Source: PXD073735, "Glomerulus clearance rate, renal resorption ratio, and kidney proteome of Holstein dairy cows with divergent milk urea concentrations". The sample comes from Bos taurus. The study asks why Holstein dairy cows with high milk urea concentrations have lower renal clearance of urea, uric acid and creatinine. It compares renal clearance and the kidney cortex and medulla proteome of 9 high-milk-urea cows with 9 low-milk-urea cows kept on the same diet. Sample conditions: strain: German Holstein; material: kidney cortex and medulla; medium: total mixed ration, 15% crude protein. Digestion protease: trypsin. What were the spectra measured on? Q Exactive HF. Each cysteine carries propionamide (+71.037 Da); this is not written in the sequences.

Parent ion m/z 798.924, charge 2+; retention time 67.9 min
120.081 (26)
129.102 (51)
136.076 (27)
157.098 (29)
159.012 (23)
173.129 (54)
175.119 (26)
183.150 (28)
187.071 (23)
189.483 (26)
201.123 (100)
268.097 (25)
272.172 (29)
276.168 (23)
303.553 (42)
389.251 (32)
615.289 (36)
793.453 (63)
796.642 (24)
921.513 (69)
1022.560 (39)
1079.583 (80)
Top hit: SIIGM(+15.99)GTGAGAYILTR (0.99)
Modified residues: oxidation on M5
Calculated mass: 1595.8341 Da
Explained intensity: 59%
Bond coverage: 8 of 15
Protein's organism: Bos taurus
Measured neutral mass: 1595.833 Da
Order not shown by the fragments: S1-I2, I3-M5, G8-A9, G10-I13
Identified fragments:
| m/z | ion |
|---|---|
| 201.123 | b2 |
| 1079.583 | y11 |
| 921.513 | y9 |
| 793.453 | y7 |
| 173.129 | a2 |
| 1022.560 | y10 |
| 389.251 | y3 |
| 136.076 | imm. Y |
| 175.119 | y1 |
| 276.168 | y2 |